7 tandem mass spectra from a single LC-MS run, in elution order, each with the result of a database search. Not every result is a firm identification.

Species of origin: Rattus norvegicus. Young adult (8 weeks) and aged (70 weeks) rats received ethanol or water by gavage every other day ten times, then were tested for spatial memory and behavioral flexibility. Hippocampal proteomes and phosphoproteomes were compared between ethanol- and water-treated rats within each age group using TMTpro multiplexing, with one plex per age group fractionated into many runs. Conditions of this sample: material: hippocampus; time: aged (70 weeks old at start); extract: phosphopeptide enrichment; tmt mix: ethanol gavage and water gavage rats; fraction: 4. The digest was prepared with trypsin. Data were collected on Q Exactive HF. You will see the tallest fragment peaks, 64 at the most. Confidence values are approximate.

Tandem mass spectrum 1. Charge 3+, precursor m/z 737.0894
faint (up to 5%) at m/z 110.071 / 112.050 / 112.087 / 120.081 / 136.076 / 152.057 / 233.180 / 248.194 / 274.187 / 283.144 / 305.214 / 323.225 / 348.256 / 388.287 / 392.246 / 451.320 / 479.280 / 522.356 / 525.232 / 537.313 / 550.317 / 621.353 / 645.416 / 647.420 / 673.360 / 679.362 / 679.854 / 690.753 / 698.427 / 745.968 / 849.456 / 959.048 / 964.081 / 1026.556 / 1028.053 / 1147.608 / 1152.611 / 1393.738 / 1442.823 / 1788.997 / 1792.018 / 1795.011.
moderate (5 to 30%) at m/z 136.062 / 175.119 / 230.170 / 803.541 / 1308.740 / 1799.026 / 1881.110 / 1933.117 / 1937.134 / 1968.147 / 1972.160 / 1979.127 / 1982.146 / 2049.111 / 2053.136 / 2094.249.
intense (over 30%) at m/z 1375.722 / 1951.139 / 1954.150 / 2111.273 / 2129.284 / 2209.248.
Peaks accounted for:
112.087  immonium R-17
175.119  y1
274.187  y2
305.214  cleaved tag
392.246  b1
479.280  b2
550.317  b3
621.353  b4
745.968  y8-98^2
803.541  y4
1308.740  b8-98
2209.248  prec
Top candidate: (tmtpro)-SSAAGK(tmtpro)ES(ph)PK(tmtpro)VR (90%)
Precursor mass error: +0.7 ppm

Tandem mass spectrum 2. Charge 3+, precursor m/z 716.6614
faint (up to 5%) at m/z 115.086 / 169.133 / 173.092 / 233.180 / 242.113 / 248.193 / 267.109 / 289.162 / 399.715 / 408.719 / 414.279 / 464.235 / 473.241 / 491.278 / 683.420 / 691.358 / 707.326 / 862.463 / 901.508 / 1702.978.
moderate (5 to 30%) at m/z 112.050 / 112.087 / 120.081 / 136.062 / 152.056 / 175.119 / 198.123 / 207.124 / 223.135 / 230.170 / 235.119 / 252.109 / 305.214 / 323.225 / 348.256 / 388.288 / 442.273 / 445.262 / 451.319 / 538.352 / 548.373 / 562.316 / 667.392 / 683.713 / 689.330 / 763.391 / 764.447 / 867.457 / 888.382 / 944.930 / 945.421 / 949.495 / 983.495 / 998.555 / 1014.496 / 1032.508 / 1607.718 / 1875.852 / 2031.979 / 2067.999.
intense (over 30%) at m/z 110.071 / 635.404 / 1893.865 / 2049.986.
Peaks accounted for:
110.071  immonium H
112.087  immonium R-17
120.081  immonium F
175.119  y1
223.135  y4^2
305.214  cleaved tag
408.719  b5-98^2
414.279  a1
442.273  b1
445.262  y4
473.241  b6-98^2
689.330  y6
888.382  y8-17
1032.508  b7-98
Top candidate: (tmtpro)-HFGS(ph)TESITDEDGGRR (55%); or (tmtpro)-HFGST(ph)ESITDEDGGRR (30%)
These differ only in where the modification sits.

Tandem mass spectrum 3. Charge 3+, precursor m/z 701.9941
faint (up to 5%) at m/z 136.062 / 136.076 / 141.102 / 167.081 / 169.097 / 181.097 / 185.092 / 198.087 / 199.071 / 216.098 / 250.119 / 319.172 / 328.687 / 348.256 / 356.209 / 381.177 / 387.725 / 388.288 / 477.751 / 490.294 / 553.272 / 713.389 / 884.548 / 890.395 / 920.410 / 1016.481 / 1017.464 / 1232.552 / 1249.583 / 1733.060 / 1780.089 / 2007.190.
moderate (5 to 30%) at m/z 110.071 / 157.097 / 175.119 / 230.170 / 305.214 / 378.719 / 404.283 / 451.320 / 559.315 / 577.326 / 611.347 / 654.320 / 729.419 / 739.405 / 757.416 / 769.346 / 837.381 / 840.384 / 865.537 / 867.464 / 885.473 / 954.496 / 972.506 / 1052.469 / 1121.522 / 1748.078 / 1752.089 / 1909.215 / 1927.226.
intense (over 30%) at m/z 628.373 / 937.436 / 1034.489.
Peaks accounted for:
141.102  int. PA-28
157.097  int. SP-28
167.081  int. SP-18
169.097  int. PA
175.119  y1
185.092  int. SP
198.087  int. QS-18
216.098  int. QS
305.214  cleaved tag
319.172  y3
381.177  int. PPAD
490.294  b2
553.272  y5
559.315  b3-98
654.320  y6
757.416  b5-98
769.346  y7
837.381  b5-18
840.384  y8
885.473  b6-98
920.410  y9-17
937.436  y9
972.506  b7-98
1016.481  y10-18
1017.464  y10-17
1034.489  y10
1052.469  b7-18
1121.522  y11
1232.552  y12-17
1249.583  y12
Top candidate: (tmtpro)-QGS(ph)PTQSPPADTSFGSR (95%); or (tmtpro)-QGSPT(ph)QSPPADTSFGSR (5%)
These differ only in where the modification sits.
Precursor mass error: +0.5 ppm

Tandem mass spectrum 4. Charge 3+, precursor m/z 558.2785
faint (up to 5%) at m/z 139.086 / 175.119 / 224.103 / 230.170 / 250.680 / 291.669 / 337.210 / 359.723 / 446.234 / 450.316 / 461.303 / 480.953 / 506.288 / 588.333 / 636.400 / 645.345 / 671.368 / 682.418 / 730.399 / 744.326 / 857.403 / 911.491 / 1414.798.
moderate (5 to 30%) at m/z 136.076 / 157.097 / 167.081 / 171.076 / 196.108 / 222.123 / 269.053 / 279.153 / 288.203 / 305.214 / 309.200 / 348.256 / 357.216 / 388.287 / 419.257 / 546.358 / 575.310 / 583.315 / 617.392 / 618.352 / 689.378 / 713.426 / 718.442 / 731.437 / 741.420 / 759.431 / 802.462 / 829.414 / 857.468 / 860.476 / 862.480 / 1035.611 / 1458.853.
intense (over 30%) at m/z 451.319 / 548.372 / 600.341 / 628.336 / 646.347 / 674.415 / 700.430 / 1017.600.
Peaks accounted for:
305.214  cleaved tag
309.200  y3-98^2
359.723  y4-98^2
419.257  b1
451.319  y1
506.288  b2
548.372  y2
575.310  b3-98
617.392  y3-98
646.347  b4-98
718.442  y4-98
744.326  b4
759.431  b5-98
829.414  a5
857.403  b5
860.476  b6-98
911.491  y5-18
Top candidate: (tmtpro)-NSS(ph)AITS(ph)PK(tmtpro) (95%)
Precursor mass error: +0.3 ppm

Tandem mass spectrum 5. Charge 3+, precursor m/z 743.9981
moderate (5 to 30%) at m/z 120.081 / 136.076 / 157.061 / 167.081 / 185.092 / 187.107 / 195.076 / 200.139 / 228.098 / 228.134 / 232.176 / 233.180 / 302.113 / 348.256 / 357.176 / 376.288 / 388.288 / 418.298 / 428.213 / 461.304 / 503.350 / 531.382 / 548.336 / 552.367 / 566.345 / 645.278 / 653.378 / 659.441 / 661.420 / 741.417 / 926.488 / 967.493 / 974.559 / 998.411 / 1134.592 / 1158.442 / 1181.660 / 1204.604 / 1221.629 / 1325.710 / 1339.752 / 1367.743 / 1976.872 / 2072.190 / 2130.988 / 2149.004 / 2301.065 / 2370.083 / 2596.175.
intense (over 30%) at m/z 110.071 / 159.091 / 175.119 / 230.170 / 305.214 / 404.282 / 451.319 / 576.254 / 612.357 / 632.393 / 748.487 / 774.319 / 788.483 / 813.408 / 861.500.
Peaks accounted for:
110.071  immonium H
159.091  immonium W
175.119  y1
305.214  cleaved tag
418.298  b1
531.382  b2
576.254  y5
645.278  y6-98
659.441  b3
774.319  y7-98
788.483  b4
974.559  b5
998.411  y9-98
1134.592  b6
1158.442  y10-98
1204.604  b7-17
1221.629  b7
Top candidate: (tmtpro)-LLQEWC(cam)SHES(ph)PSGC(cam)R (99%)
Precursor mass error: +2.5 ppm

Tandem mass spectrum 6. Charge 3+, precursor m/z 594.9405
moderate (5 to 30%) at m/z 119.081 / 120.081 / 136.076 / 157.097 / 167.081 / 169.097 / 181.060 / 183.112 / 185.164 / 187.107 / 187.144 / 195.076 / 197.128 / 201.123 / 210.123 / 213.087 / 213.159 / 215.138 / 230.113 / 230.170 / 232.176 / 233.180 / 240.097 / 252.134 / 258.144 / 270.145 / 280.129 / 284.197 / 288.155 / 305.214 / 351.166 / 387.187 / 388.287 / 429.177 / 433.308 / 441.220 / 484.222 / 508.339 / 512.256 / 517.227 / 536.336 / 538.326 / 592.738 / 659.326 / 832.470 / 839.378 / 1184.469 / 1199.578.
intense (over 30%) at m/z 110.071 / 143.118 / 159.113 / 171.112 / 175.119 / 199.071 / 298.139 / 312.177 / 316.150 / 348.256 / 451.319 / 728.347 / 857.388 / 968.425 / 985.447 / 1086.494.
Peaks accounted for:
110.071  immonium H
120.081  immonium F
143.118  int. VA-28
159.113  int. SV-28
169.097  int. SV-18
171.112  int. VA
175.119  y1
185.164  int. VL-28
187.107  int. SV
187.144  int. LT-28
197.128  int. LT-18
199.071  b2-18
213.159  int. VL
215.138  int. LT
230.113  int. TQ
258.144  int. SVA
284.197  int. AVL
288.155  a3
298.139  b3-18
312.177  y2
316.150  b3
387.187  b4
441.220  y3
512.256  y4
592.738  y9^2
659.326  y5
728.347  y6-98
857.388  y7-98
985.447  y8-98
1086.494  y9-98
1184.469  y9
1199.578  y10-98
Top candidate: (ac)-SSVAVLTQES(ph)FAEHR (99%)
Precursor mass error: +0.6 ppm

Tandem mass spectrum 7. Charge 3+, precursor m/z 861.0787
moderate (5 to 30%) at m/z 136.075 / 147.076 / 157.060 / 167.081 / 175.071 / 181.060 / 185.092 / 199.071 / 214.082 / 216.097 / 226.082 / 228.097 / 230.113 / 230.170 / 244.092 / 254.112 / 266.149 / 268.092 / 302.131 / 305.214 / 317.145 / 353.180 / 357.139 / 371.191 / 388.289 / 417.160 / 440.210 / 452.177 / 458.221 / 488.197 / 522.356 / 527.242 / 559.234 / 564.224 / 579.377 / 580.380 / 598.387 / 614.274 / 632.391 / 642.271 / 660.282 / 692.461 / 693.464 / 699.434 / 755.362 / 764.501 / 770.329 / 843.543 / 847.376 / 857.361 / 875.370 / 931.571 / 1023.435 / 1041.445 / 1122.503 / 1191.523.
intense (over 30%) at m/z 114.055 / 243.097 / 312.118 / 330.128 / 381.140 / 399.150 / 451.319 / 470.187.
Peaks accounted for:
136.075  immonium Y
305.214  cleaved tag
451.319  y1
559.234  b2
580.380  y2-18
598.387  y2
699.434  y3
755.362  b4-18
Top candidate: (tmtpro)-SS(ph)LTGSETDNEDVYTFK(tmtpro) (50%); or (tmtpro)-S(ph)SLTGSETDNEDVYTFK(tmtpro) (15%); or (tmtpro)-SSLT(ph)GSETDNEDVYTFK(tmtpro) (10%)
These differ only in where the modification sits.